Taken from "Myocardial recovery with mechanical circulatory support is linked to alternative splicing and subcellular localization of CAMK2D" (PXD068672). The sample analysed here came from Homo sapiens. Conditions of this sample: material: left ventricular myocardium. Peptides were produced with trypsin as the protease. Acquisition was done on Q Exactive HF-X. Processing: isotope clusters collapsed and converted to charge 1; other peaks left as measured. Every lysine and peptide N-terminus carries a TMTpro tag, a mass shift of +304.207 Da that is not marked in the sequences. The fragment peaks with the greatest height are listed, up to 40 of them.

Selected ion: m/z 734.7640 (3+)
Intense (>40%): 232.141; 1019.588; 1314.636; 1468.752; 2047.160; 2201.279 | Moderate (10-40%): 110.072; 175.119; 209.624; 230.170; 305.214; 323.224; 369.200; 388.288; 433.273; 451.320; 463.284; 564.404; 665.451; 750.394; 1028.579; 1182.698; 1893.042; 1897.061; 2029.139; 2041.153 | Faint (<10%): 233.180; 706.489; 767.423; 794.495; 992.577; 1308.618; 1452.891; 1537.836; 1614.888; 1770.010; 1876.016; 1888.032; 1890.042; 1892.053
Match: QSTEKPEETLK
Probability: 99%
Lower-ranked matches: -
PTMs: only the fixed ones; Chemical formula: C78[13C]21H167N17[15N]6O31; Error: -1.1 ppm; Intensity explained: 20%; Bond coverage: 7 of 10; Protein's organism: Homo sapiens; Order taken from the database: S2-E4, P6-E7
Interpreted peaks:
mz,ion
451.320,y1
305.214,tag ion
1182.698,b5
433.273,b1
564.404,y2
750.394,b4
665.451,y3
1537.836,b8
794.495,y4
1770.010,y10
1452.891,y7